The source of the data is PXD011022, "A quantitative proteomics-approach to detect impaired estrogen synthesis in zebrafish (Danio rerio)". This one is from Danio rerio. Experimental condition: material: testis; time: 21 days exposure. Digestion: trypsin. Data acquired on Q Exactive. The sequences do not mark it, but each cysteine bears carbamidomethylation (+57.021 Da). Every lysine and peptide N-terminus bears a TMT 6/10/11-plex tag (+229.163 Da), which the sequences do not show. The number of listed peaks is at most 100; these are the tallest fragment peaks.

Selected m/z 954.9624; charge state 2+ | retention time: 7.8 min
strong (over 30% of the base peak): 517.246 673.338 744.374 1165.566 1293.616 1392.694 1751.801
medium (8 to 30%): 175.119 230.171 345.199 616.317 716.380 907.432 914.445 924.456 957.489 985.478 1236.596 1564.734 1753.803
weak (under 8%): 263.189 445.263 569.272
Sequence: DGDVGAP[Oxidation]GAP[Oxidation]GPAGPAGER
Confidence in the match: 0.70
Alternatives: another sequence or form (0.30)
Precursor neutral mass: 1907.910 Da
Peak assignments:
mz,ion
517.25,b3
1165.57,y13
1392.69,y16
673.34,b5
744.37,b6
1293.62,y15
985.48,b9
924.46,y10
616.32,b4
1564.73,y18
907.43,y10-NH3
914.45,b8
716.38,a6
175.12,y1
230.17,tag ion
345.20,b1
957.49,a9
1236.60,y14
569.27,y6-NH3